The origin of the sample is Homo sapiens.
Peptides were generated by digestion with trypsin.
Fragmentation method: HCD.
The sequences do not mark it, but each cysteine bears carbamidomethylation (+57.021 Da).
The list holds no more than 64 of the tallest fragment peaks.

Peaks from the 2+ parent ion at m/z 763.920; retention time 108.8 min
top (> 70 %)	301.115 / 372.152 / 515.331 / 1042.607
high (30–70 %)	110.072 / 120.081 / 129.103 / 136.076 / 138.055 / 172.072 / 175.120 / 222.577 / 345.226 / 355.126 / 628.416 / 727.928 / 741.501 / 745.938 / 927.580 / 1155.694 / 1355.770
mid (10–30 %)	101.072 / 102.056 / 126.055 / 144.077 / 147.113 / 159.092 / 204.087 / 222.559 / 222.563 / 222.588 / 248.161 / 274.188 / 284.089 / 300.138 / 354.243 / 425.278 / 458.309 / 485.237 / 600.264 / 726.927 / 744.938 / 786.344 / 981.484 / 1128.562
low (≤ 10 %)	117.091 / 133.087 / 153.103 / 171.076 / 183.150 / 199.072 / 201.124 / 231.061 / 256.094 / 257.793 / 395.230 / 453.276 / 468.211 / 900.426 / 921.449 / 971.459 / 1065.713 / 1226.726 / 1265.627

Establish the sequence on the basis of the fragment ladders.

From precursor m/z 763.920 and charge 2+, the neutral mass comes to 1525.825 Da.

y-ion ladder, read starting at the C-terminus, from H2O plus a proton (19.018):
y1 175.120: +156.102 = R
y2 274.188: +99.068 = V
y3 345.226: +71.038 = A
y4 458.309: +113.083 = L/I
y5 515.331: +57.022 = G
y6 628.416: +113.085 = L/I
y7 741.501: +113.085 = L/I
y8 927.580: +186.079 = W
y9 1042.607: +115.027 = D
y10 1155.694: +113.087 = L/I
y11 1226.726: +71.032 = A
y12 1355.770: +129.044 = E
Last y -> MH+ (whole peptide): 171.06 = a mass that would fit G + N

b ladder, starting at 1.007 for a proton, read from the N-terminus:
b(n) 172.072: +171.065 = a mass that would fit G + N
b(n) 301.115: +129.043 = E
b(n) 372.152: +71.037 = A
b(n) 485.237: +113.085 = L/I
b(n) 600.264: +115.027 = D
b(n) 786.344: +186.080 = W

Putting the steps together: {171.065}EALDWLLGLAVR. This is not a full sequence. L is written for L/I.

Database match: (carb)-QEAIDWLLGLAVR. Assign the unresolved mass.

171.065 = (carb)-Q (calculated 171.064)
Total: 1525.825 Da calculated, 1525.825 Da from the precursor.

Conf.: confident
Peak identities:
1042.61  y9+
372.15  b3+
301.12  b2+
515.33  y5+
628.42  y6+
172.07  b1+
927.58  y8+
1155.69  y10+
741.50  y7+
175.12  y1+
355.13  b3-NH3+
1355.77  y12+
345.23  y3+
485.24  b4+
284.09  b2-NH3+
600.26  b5+
144.08  a1+
274.19  y2+
786.34  b6+
101.07  immonium Q
102.06  immonium E
159.09  immonium W
458.31  y4+
1226.73  y11+
468.21  b4-NH3+